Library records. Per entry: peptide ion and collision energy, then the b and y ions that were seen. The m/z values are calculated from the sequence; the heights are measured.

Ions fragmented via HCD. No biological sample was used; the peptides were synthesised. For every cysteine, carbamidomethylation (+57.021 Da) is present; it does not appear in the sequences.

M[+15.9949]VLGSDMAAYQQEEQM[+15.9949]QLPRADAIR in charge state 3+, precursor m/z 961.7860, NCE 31
1) (175.12 27) <y1>
2) (247.11 100) <b2>
3) (288.20 4) <y2>
4) (359.24 72) <y3>
5) (360.20 85) <b3>
6) (399.73 6) <y7^2>
7) (474.27 4) <y4>
8) (504.25 3) <b5>
9) (520.30 3) <y9^2>
10) (545.30 5) <y5>
11) (619.28 4) <b6>
12) (657.85 5) <y11^2>
13) (722.37 9) <y12^2>
14) (750.32 4) <b7>
15) (786.89 9) <y13^2>
16) (798.46 4) <y7>
17) (850.92 11) <y14^2>
18) (914.95 16) <y15^2>
19) (996.48 28) <y16^2>
20) (1032.00 33) <y17^2>
21) (1067.52 35) <y18^2>
22) (1133.04 32) <y19^2>
23) (1190.55 16) <y20^2>
24) (1234.07 15) <y21^2>
25) (1262.58 65) <y22^2>
26) (1263.06 94) <b22^2>
27) (1319.12 39) <y23^2>

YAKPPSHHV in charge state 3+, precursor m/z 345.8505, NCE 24
1) (118.09 5) <y1>
2) (235.11 5) <b2>
3) (255.15 13) <y2>
4) (337.17 100) <y6^2>
5) (391.20 4) <b7^2>
6) (392.20 6) <y3>
7) (401.22 27) <y7^2>
8) (436.74 22) <y8^2>
9) (459.73 8) <b8^2>
10) (460.26 4) <b4>
11) (479.24 10) <y4>
12) (576.29 22) <y5>
13) (673.34 95) <y6>
14) (781.40 9) <b7>

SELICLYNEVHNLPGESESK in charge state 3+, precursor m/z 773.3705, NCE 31
1) (147.11 7) <y1>
2) (217.08 100) <b2>
3) (234.14 18) <y2>
4) (330.17 76) <b3>
5) (363.19 3) <y3>
6) (367.17 3) <y7^2>
7) (443.25 10) <b4>
8) (450.22 13) <y4>
9) (549.26 8) <y10^2>
10) (579.26 1) <y5>
11) (598.80 4) <y11^2>
12) (603.28 4) <b5>
13) (636.28 6) <y6>
14) (663.32 1) <y12^2>
15) (720.34 12) <y13^2>
16) (733.34 74) <y7>
17) (801.87 27) <y14^2>
18) (846.42 14) <y8>
19) (858.42 24) <y15^2>
20) (870.42 7) <b15^2>
21) (938.43 64) <y16^2>
22) (960.46 15) <y9>
23) (994.97 21) <y17^2>
24) (1051.51 8) <y18^2>
25) (1097.52 21) <y10>
26) (1196.59 8) <y11>
27) (1325.63 4) <y12>
28) (1439.68 4) <y13>
29) (1602.74 2) <y14>

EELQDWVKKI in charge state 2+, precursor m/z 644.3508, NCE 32
1) (132.10 9) <y1>
2) (259.09 100) <b2>
3) (260.20 88) <y2>
4) (372.18 11) <b3>
5) (388.29 72) <y3>
6) (458.77 15) <y7^2>
7) (487.36 19) <y4>
8) (500.24 3) <b4>
9) (515.31 21) <y8^2>
10) (578.80 21) <b9^2>
11) (579.83 6) <y9^2>
12) (615.26 10) <b5>
13) (673.44 37) <y5>
14) (788.47 52) <y6>
15) (801.34 8) <b6>
16) (916.53 43) <y7>
17) (1029.61 43) <y8>
18) (1156.60 9) <b9>
19) (1158.65 5) <y9>

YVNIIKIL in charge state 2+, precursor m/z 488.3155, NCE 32
1) (132.10 81) <y1>
2) (245.19 34) <y2>
3) (263.14 100) <b2>
4) (377.18 64) <b3>
5) (486.36 85) <y4>
6) (490.27 30) <b4>
7) (599.45 22) <y5>
8) (713.49 89) <y6>
9) (731.45 66) <b6>
10) (812.56 22) <y7>
11) (844.53 14) <b7>

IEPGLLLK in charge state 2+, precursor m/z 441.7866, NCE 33
1) (147.11 37) <y1>
2) (243.13 29) <b2>
3) (260.20 18) <y2>
4) (320.72 37) <y6^2>
5) (373.28 14) <y3>
6) (486.36 5) <y4>
7) (543.39 17) <y5>
8) (640.44 100) <y6>
9) (769.48 5) <y7>

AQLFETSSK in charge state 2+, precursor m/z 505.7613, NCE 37
1) (147.11 14) <y1>
2) (200.10 100) <b2>
3) (234.14 26) <y2>
4) (313.19 8) <b3>
5) (321.18 39) <y3>
6) (349.67 1) <y6^2>
7) (422.22 54) <y4>
8) (551.27 31) <y5>
9) (698.34 54) <y6>
10) (811.42 50) <y7>

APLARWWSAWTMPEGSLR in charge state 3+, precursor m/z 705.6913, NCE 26
1) (169.10 2) <b2>
2) (175.12 1) <y1>
3) (282.18 2) <b3>
4) (329.68 31) <y6^2>
5) (395.20 10) <y7^2>
6) (432.26 5) <y4>
7) (441.24 1) <b7^2>
8) (484.76 5) <b8^2>
9) (509.32 1) <b5>
10) (520.28 5) <b9^2>
11) (538.76 4) <y9^2>
12) (561.30 3) <y5>
13) (613.32 11) <b10^2>
14) (658.35 100) <y6>
15) (663.84 18) <b11^2>
16) (695.40 1) <b6>
17) (729.36 4) <b12^2>
18) (789.39 23) <y7>
19) (881.48 4) <b7>
20) (890.44 26) <y8>
21) (917.45 3) <y15^2>
22) (968.51 7) <b8>
23) (973.99 5) <y16^2>
24) (1022.51 1) <y17^2>
25) (1039.55 18) <b9>
26) (1076.52 6) <y9>
27) (1147.56 2) <y10>
28) (1225.63 5) <b10>
29) (1234.59 1) <y11>
30) (1326.67 5) <b11>
31) (1457.71 4) <b12>

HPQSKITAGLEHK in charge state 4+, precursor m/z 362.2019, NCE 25
1) (142.59 14) <y2^2>
2) (147.11 28) <y1>
3) (207.11 7) <y3^2>
4) (235.12 41) <b2>
5) (263.65 17) <y4^2>
6) (284.17 62) <y2>
7) (289.66 3) <b5^2>
8) (292.16 31) <y5^2>
9) (327.68 21) <y6^2>
10) (361.88 7) <y10^3>
11) (363.18 14) <b3>
12) (378.21 38) <y7^2>
13) (388.21 17) <b11^3>
14) (396.72 48) <b7^2>
15) (413.21 76) <y3>
16) (432.24 10) <b8^2>
17) (433.90 10) <b12^3>
18) (434.75 14) <y8^2>
19) (436.91 100) <y12^3>
20) (450.21 17) <b4>
21) (460.75 55) <b9^2>
22) (517.29 10) <b10^2>
23) (526.30 24) <y4>
24) (542.31 10) <y10^2>
25) (578.30 14) <b5>
26) (581.81 7) <b11^2>
27) (583.32 90) <y5>
28) (654.36 31) <y6>
29) (755.40 24) <y7>